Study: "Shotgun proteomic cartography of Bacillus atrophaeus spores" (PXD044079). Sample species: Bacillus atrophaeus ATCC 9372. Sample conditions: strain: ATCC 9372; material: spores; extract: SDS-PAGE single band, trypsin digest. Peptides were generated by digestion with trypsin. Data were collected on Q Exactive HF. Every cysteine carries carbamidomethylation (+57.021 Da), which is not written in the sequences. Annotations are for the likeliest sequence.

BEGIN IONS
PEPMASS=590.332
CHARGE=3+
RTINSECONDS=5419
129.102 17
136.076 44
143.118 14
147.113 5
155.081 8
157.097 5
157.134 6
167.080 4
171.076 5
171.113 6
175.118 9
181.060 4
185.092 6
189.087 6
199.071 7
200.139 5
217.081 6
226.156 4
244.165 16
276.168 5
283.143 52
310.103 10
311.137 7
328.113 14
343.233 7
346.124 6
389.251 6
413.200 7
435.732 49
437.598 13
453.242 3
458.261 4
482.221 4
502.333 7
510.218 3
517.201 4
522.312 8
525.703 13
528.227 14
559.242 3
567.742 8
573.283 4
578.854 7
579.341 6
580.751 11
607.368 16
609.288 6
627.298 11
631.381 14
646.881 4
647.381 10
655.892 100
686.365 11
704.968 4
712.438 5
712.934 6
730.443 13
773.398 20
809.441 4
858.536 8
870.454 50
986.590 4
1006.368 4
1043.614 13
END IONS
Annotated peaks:
175.12,y1+
276.17,y2+
389.25,y3+
502.33,y4+
631.38,y5+
730.44,y6+
858.54,y7+
986.59,y8+
1043.61,y9+
522.31,y9++
578.85,y10++
607.37,y11++
655.89,y12++
712.44,y13++
217.08,b2+
346.12,b3+
646.88,y12-H2O++
647.38,y12-NH3++
199.07,b2-H2O+
328.11,b3-H2O+
189.09,a2+
453.24,int PGIGQ
712.93,y13++ isotope
Candidate: ESELPGIGQKVEILTR (very strong, 99%)
Molecular formula: C77H133N21O26 | Theoretical neutral mass: 1767.9731 Da | Backbone bonds with an ion: 14 of 15 | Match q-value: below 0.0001 | Taxon: Bacillus atrophaeus | Order not shown by the fragments: E1-S2
Probably mixed in: YFPSIDDVPK (2+, m/z 590.80): y1+ 147.11, y2+ 244.17, b2+ 311.14, y3+ 343.23, y4+ 458.26, y5+ 573.28, y6+ 686.37, y7+ 773.40, y8+ 870.45